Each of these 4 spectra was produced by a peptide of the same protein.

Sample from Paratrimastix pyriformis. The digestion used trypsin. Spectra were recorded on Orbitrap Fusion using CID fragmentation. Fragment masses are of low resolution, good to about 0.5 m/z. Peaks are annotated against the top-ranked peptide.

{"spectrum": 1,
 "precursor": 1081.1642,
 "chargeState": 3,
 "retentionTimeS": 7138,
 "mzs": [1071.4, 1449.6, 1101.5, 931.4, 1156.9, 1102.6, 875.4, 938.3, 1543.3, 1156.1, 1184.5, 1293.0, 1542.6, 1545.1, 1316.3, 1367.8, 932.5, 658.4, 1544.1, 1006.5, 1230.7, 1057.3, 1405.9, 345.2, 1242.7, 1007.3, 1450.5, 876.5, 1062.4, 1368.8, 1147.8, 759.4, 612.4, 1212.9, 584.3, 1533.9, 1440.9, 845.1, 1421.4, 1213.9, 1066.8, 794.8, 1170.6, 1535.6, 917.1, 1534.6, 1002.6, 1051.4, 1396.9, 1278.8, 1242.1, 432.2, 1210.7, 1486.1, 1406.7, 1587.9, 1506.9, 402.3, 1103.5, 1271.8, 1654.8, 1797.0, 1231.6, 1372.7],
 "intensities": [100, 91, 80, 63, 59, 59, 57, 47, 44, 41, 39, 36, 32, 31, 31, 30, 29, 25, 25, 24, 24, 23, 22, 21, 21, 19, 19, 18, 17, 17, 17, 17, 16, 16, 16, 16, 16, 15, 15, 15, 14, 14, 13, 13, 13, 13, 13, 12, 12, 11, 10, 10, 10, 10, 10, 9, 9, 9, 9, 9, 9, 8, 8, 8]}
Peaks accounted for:
m/z 432.2: y3 +C[Carbamidomethyl]PR
m/z 658.4: y5 +PE
m/z 875.4: y7 +GC[Carbamidomethyl]
m/z 1101.5: y9 +PE
m/z 1230.7: y10 +E
m/z 1587.9: y11 +K[TMT6plex]
m/z 794.8: y11^2
m/z 845.1: y12^2 +T
m/z 938.3: y13^2 +W
m/z 1002.6: y14^2 +E
m/z 1156.1: y16^2 +C[Carbamidomethyl]F
m/z 1242.1: y18^2 +GD
m/z 1449.6: y22^2
m/z 345.2: b1 +[TMT6plex]-D
m/z 402.3: b2 +G
m/z 612.4: b4 +PI
m/z 759.4: b5 +F
m/z 931.4: b7 +GD
m/z 1367.8: b10 +C[Carbamidomethyl]FE
m/z 1654.8: b12 +WT
m/z 1006.5: b13^2 +K[TMT6plex]
m/z 1071.4: b14^2 +E
m/z 1184.5: b16^2 +PE
m/z 1212.9: b17^2 +G
m/z 1293.0: b18^2 +C[Carbamidomethyl]
m/z 1405.9: b20^2 +PE
m/z 1486.1: b21^2 +C[Carbamidomethyl]
m/z 1396.9: b20-18^2
m/z 1210.7: a9
m/z 876.5: y7 M+1
m/z 932.5: b7 M+1
m/z 1102.6: y9 M+1
m/z 1231.6: y10 M+1
m/z 1368.8: b10 M+1
Likeliest peptide: [TMT6plex]-DGPIFGDC[Carbamidomethyl]FEWTK[TMT6plex]EPEGC[Carbamidomethyl]PEC[Carbamidomethyl]PR (99%)

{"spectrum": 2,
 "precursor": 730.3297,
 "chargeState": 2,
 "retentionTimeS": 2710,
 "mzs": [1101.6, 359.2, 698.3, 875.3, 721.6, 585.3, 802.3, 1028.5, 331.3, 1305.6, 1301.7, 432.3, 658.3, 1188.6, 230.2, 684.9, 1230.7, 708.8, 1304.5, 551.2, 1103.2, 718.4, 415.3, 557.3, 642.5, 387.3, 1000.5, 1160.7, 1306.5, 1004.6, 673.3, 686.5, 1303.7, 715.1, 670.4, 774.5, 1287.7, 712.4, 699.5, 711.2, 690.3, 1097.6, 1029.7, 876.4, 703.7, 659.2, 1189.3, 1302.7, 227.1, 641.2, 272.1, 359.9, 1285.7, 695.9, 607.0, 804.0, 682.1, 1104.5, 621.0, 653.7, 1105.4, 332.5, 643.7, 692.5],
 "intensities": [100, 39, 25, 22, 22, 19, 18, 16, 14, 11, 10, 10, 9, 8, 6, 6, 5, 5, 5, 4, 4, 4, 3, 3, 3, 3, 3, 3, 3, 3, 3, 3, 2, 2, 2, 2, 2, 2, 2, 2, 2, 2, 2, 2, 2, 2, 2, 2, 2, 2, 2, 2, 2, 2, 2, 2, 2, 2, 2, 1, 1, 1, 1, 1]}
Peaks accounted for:
m/z 432.3: y3 +C[Carbamidomethyl]PR
m/z 658.3: y5 +PE
m/z 875.3: y7 +GC[Carbamidomethyl]
m/z 1004.6: y8 +E
m/z 1101.6: y9 +P
m/z 551.2: y9^2
m/z 359.2: b1 +[TMT6plex]-E
m/z 585.3: b3 +PE
m/z 642.5: b4 +G
m/z 802.3: b5 +C[Carbamidomethyl]
m/z 1028.5: b7 +PE
m/z 1188.6: b8 +C[Carbamidomethyl]
m/z 415.3: y3-17
m/z 331.3: a1
m/z 557.3: a3
m/z 1000.5: a7
m/z 721.6: prec-18^2
m/z 659.2: y5 M+1
m/z 876.4: y7 M+1
m/z 1029.7: b7 M+1
Likeliest peptide: [TMT6plex]-EPEGC[Carbamidomethyl]PEC[Carbamidomethyl]PR (99%)

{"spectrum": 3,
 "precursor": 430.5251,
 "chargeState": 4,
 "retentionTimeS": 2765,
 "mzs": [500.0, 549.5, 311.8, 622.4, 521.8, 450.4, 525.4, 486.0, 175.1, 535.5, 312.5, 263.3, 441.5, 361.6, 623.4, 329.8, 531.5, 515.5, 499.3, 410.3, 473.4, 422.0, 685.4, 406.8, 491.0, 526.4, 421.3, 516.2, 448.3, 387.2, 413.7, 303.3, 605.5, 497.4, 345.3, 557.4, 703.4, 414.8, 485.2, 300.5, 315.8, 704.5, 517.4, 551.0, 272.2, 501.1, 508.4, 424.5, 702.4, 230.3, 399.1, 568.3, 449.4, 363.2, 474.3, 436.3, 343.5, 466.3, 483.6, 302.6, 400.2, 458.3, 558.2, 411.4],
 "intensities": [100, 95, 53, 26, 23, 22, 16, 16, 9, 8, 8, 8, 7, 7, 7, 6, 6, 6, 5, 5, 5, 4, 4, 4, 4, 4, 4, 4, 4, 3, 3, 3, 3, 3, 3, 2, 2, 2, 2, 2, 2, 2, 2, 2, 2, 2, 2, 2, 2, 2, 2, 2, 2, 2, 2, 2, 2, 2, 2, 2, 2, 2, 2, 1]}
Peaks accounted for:
m/z 175.1: y1 +R
m/z 525.4: y4 +PPR
m/z 622.4: y5 +P
m/z 311.8: y5^2
m/z 531.5: y10^2
m/z 450.4: b5^2
m/z 500.0: b6^2 +V
m/z 549.5: b7^2 +V
m/z 526.4: y4 M+1
m/z 623.4: y5 M+1
Likeliest peptide: [TMT6plex]-AK[TMT6plex]PGSVVPPPRR (99%)

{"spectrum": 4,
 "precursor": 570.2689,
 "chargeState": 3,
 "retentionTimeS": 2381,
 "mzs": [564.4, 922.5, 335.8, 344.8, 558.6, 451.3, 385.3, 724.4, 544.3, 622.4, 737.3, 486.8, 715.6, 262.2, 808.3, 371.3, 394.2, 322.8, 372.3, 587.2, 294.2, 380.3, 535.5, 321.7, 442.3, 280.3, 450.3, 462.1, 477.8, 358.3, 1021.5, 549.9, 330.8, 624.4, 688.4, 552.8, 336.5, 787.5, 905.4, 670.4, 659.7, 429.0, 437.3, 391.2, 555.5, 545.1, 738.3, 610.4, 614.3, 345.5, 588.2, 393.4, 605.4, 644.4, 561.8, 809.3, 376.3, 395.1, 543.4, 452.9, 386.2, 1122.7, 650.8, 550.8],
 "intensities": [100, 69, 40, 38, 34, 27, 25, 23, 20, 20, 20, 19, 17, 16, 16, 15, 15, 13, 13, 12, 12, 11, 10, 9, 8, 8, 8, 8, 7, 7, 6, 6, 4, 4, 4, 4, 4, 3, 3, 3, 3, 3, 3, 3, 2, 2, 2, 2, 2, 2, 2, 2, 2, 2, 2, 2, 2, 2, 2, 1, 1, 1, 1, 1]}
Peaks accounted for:
m/z 262.2: y2 +SR
m/z 391.2: y3 +E
m/z 622.4: y5 +C[Carbamidomethyl]A
m/z 737.3: y6 +D
m/z 808.3: y7 +A
m/z 922.5: y8 +N
m/z 1021.5: y9 +V
m/z 450.3: b2 +[TMT6plex]-YG
m/z 587.2: b3 +H
m/z 294.2: b3^2
m/z 688.4: b4 +T
m/z 344.8: b4^2
m/z 787.5: b5 +V
m/z 394.2: b5^2
m/z 451.3: b6^2 +N
m/z 486.8: b7^2 +A
m/z 544.3: b8^2 +D
m/z 624.4: b9^2 +C[Carbamidomethyl]
m/z 724.4: b11^2 +AE
m/z 905.4: y8-17
m/z 552.8: y10-18^2
m/z 670.4: b4-18
m/z 442.3: b6-18^2
m/z 477.8: b7-18^2
m/z 535.5: b8-18^2
m/z 715.6: b11-18^2
m/z 564.4: prec-18^3
m/z 588.2: b3 M+1
m/z 738.3: y6 M+1
m/z 809.3: y7 M+1
Likeliest peptide: [TMT6plex]-YGHTVNADC[Carbamidomethyl]AESR (99%)

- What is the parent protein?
  CRE-TAG-53 protein (PAPYR_2922, A0ABQ8UND7).

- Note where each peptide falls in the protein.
  AKPGSVVPPPRR (83-94), YGHTVNADCAESR (144-156), DGPIFGDCFEWTKEPEGCPECPR (428-450), EPEGCPECPR (441-450).

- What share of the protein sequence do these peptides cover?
  48 out of 665 residues (7%).